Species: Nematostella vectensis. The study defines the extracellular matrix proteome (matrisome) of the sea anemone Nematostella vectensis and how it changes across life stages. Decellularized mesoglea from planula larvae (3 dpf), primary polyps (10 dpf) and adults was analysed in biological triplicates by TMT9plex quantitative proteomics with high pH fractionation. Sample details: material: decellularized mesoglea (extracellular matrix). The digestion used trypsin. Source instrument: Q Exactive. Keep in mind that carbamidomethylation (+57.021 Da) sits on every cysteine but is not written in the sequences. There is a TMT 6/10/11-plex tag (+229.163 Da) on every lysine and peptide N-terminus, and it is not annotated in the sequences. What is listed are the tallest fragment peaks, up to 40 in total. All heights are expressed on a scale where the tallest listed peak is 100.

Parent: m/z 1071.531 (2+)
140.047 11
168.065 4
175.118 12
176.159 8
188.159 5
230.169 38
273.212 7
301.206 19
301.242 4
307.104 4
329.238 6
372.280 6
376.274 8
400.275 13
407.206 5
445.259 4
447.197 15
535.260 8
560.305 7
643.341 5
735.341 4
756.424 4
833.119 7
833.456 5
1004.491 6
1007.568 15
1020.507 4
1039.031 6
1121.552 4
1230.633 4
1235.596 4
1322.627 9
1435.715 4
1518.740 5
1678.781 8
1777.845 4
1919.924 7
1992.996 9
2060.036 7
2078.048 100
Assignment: AVCM(ox)LSNTTAIAEAW(diox)AR, probability 85%
Modified residues: oxidation on M4 and dioxidation on W15; Chemical formula: C87[13C]4H149N24[15N]O30S2; Share of listed intensity explained: 45%; Precursor neutral mass: 2141.047 Da; Stretches of unproven order: T9-I11, A12-E13, A14-A16
Peak annotations:
175.118: y1
230.169: intact tag
273.212: a1
301.206: b1
372.280: a2
400.275: b2
447.197: y3-NH3
535.260: y4
560.305: b3
643.341: b4-CH4SO
735.341: y6
756.424: b5-CH4SO
1020.507: y9
1121.552: y10
1230.633: b10-CH4SO
1235.596: y11
1322.627: y12
1435.715: y13
1518.740: y14-CH4SO
1678.781: y15-CH4SO
1777.845: y16-CH4SO